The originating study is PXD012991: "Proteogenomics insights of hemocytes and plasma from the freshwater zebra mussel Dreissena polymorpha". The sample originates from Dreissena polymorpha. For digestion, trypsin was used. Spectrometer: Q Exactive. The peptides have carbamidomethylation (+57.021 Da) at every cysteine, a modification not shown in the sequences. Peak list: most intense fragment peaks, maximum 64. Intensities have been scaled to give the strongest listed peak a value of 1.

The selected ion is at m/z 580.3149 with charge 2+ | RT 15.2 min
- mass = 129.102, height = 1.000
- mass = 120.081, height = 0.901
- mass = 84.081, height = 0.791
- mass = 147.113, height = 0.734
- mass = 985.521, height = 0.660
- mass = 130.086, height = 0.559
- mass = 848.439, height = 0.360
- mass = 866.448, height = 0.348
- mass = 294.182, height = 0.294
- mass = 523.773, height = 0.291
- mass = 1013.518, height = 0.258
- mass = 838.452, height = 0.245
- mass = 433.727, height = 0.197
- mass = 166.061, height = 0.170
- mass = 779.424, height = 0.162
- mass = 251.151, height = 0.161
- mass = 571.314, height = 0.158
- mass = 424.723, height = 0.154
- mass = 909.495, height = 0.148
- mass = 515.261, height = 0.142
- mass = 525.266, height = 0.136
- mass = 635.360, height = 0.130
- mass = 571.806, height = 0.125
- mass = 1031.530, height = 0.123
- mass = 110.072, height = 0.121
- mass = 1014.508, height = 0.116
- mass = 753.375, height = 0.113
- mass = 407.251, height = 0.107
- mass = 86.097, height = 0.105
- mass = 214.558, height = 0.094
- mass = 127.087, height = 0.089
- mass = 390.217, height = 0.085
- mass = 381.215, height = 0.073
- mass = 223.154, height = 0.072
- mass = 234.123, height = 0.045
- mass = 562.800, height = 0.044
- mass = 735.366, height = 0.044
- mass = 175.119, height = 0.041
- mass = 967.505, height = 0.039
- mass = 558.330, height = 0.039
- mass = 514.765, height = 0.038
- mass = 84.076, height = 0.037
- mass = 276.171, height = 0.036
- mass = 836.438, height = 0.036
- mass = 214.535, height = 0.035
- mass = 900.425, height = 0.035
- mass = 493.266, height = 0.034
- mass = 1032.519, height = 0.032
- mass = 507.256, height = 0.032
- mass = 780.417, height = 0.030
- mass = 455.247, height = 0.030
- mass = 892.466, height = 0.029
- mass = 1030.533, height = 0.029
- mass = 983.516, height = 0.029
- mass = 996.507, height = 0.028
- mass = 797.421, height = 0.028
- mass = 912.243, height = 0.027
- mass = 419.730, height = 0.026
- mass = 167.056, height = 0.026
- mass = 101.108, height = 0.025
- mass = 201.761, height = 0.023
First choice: IHRVESGSFK (confidence 0.99)
From protein: Transgelin (DPMN_103316, A0A9D4H5V8) | Neutral mass: 1158.615 Da
Explained peaks:
mz,ion
84.081,K-NH3 immonium
86.097,L/I immonium
101.108,K immonium
110.072,H immonium
120.081,F immonium
129.102,y1-H2O
130.086,y1-NH3
147.113,y1
223.154,a2
251.151,b2
276.171,y2-H2O
294.182,y2
381.215,y3
390.217,b7²⁺
407.251,b3
424.723,b8-H2O²⁺
433.727,b8²⁺
455.247,y8²⁺
507.256,b9²⁺
514.765,y9-H2O²⁺
515.261,y9-NH3²⁺
523.773,y9²⁺
525.266,y5
571.314,p-H2O²⁺
571.806,p-NH3²⁺
635.360,b5
735.366,y7-H2O
753.375,y7
779.424,b7
838.452,a8
848.439,b8-H2O
866.448,b8
892.466,y8-NH3
909.495,y8
985.521,a9
996.507,b9-NH3
1013.518,b9